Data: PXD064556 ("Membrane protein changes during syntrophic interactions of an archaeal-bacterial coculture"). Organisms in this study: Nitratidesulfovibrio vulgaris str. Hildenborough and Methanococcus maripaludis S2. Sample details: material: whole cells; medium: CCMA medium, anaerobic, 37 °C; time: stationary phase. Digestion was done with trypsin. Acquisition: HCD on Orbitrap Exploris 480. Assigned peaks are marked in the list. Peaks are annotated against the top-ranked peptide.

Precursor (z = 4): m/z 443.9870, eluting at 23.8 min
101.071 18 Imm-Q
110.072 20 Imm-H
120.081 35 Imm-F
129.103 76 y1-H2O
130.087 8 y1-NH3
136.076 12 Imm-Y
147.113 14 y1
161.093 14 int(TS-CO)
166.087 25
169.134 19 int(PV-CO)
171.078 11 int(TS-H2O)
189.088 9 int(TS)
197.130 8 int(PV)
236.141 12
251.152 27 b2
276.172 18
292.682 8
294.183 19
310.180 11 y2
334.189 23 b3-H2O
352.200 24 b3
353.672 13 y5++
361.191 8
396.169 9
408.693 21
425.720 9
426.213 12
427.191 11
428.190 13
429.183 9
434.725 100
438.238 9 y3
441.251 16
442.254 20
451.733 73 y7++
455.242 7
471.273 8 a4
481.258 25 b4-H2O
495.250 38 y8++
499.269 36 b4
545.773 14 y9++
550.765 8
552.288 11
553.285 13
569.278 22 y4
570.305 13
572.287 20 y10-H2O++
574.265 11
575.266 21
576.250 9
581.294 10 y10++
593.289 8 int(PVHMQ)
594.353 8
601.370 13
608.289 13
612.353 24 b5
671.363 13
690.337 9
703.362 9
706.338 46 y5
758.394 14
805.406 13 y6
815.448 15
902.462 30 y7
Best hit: LHTFLATSPVHMQYK, confident
Modified residues: none
Precursor error: +6.2 ppm
Protein match: 2-isopropylmalate synthase (leuA, Q726X5)
Location: 96-110
Taxon: Nitratidesulfovibrio vulgaris
Stretches of unproven order: L1-H2